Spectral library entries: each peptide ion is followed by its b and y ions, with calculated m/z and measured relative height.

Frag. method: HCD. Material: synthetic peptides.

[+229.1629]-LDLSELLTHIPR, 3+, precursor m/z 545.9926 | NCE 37
[
    175.119   16 <y1>
    261.661   30 <y4^2>
    272.172   50 <y2>
    312.185   17 <y5^2>
    343.254   6 <b1>
    368.727   5 <y6^2>
    385.256   33 <y3>
    425.269   3 <y7^2>
    458.281   39 <b2>
    522.315   49 <y4>
    571.365   27 <b3>
    623.362   72 <y5>
    626.361   3 <b9^2>
    658.397   28 <b4>
    736.446   32 <y6>
    787.440   100 <b5>
    849.531   8 <y7>
    900.524   36 <b6>
    978.573   2 <y8>
    1013.608   7 <b7>
    1114.656   3 <b8>
]

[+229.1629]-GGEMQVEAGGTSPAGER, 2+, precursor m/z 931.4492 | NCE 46
[
    175.119   55 <y1>
    287.192   19 <b1>
    304.162   4 <y2>
    344.213   24 <b2>
    361.183   8 <y3>
    432.220   4 <y4>
    473.256   100 <b3>
    529.273   24 <y5>
    604.296   50 <b4>
    616.305   9 <y6>
    717.353   3 <y7>
    732.355   77 <b5>
    774.374   4 <y8>
    831.423   23 <b6>
    902.433   12 <y10>
    960.466   18 <b7>
    1031.503   8 <b8>
    1088.524   4 <b9>
    1130.544   4 <y12>
    1145.546   3 <b10>
    1258.602   1 <y13>
    1389.643   2 <y14>
]

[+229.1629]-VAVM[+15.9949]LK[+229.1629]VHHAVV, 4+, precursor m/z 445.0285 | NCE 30
[
    118.086   20 <y1>
    217.155   5 <y2>
    329.239   4 <b1>
    400.276   22 <b2>
    425.251   3 <y4>
    426.923   2 <y9^3>
    451.621   10 <b8^3>
    497.307   88 <b9^3>
    499.344   22 <b3>
    509.822   3 <y7^2>
    520.986   100 <b10^3>
    554.009   22 <b11^3>
    558.864   10 <b6^2>
    566.364   5 <y8^2>
    608.399   17 <b7^2>
    639.881   4 <y9^2>
    646.380   6 <b4>
    676.928   35 <b8^2>
]

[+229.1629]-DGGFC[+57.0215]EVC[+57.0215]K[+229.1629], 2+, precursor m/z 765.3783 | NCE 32
[
    345.197   100 <b1>
    376.276   43 <y1>
    402.219   18 <b2>
    459.240   24 <b3>
    536.306   77 <y2>
    606.308   30 <b4>
    635.375   49 <y3>
    764.417   27 <y4>
    895.382   73 <b6>
    924.448   39 <y5>
    994.450   52 <b7>
    1071.516   13 <y6>
    1128.538   18 <y7>
    1154.481   25 <b8>
    1185.559   93 <y8>
]

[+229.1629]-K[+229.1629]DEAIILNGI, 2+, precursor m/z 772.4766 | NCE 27
[
    189.123   2 <y2>
    303.166   8 <y3>
    416.250   9 <y4>
    508.313   37 <b5^2>
    529.334   3 <y5>
    564.855   85 <b6^2>
    587.428   2 <b1>
    621.397   100 <b7^2>
    678.419   68 <b8^2>
    702.455   5 <b2>
    706.929   35 <b9^2>
    831.498   2 <b3>
    902.535   3 <b4>
    1015.619   11 <b5>
    1128.703   15 <b6>
    1241.787   9 <b7>
]

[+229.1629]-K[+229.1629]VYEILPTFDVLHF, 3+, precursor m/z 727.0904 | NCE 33
[
    294.218   2 <b1^2>
    303.145   64 <y2>
    343.752   4 <b2^2>
    416.229   8 <y3>
    425.284   6 <b3^2>
    488.250   2 <y8^2>
    489.805   25 <b4^2>
    515.298   4 <y4>
    546.347   35 <b5^2>
    587.428   2 <b1>
    602.889   83 <b6^2>
    651.415   3 <b7^2>
    686.497   1 <b2>
    701.939   15 <b8^2>
    775.473   3 <b9^2>
    777.393   1 <y6>
    832.987   100 <b10^2>
    849.560   2 <b3>
    878.441   2 <y7>
    882.521   31 <b11^2>
    939.063   12 <b12^2>
    975.493   7 <y8>
    978.602   4 <b4>
    1091.687   8 <b5>
    1204.771   19 <b6>
]

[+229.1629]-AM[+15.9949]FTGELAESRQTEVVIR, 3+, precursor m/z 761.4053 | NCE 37
[
    175.119   100 <y1>
    288.203   8 <y2>
    301.207   31 <b1>
    387.271   8 <y3>
    486.340   31 <y4>
    544.315   100 <y9^2>
    615.382   8 <y5>
    700.896   46 <y12^2>
    716.430   15 <y6>
    793.928   46 <y14^2>
    844.489   23 <y7>
    882.423   23 <b6>
    898.938   15 <b14^2>
    917.987   15 <y16^2>
    948.472   15 <b15^2>
    995.507   15 <b7>
]

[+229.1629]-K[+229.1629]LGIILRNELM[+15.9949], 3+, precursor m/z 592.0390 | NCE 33
[
    166.053   83 <y1>
    279.137   23 <y2>
    294.218   69 <b1^2>
    350.760   58 <b2^2>
    379.270   75 <b3^2>
    435.812   100 <b4^2>
    492.355   98 <b5^2>
    548.897   56 <b6^2>
    626.947   15 <b7^2>
    678.324   10 <y5>
    748.490   48 <b9^2>
    791.408   15 <y6>
    805.032   31 <b10^2>
    904.492   23 <y7>
    1074.598   19 <y9>
    1187.682   15 <y10>
]

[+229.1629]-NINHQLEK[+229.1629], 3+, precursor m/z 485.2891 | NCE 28
[
    344.213   4 <b1>
    354.703   32 <b4^2>
    373.734   8 <y4^2>
    376.276   22 <y1>
    418.732   100 <b5^2>
    442.264   13 <y5^2>
    457.297   5 <b2>
    475.274   16 <b6^2>
    505.318   56 <y2>
    539.796   9 <b7^2>
    571.340   42 <b3>
    618.402   81 <y3>
    708.399   35 <b4>
    746.461   16 <y4>
]